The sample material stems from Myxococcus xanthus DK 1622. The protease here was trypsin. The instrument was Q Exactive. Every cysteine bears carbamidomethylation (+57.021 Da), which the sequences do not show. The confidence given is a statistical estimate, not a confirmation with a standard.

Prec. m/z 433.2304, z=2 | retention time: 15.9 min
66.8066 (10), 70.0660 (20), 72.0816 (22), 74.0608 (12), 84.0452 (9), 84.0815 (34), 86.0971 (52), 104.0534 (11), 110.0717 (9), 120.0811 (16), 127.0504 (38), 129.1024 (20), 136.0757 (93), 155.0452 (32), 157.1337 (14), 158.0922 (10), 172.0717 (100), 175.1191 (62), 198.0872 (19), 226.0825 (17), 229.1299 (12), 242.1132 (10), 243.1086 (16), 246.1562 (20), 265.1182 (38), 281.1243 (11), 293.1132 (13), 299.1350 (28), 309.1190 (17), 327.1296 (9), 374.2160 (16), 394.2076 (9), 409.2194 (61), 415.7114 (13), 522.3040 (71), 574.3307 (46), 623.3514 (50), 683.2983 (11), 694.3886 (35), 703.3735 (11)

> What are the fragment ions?
175.12 -> y1, 246.16 -> y2, 409.22 -> y3, 522.30 -> y4, 623.35 -> y5, 694.39 -> y6, 172.07 -> b2, 243.11 -> b3, 158.09 -> y1-NH3, 229.13 -> y2-NH3, 155.05 -> b2-NH3, 226.08 -> b3-NH3, 327.13 -> b4-NH3, 74.06 -> imm(T), 86.10 -> imm(L/I), 136.08 -> imm(Y)

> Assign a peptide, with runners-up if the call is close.
GNATLYAR (very strong)

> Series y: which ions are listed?
y1, y2, y3, y4, y5 and y6.

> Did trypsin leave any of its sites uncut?
Zero missed sites.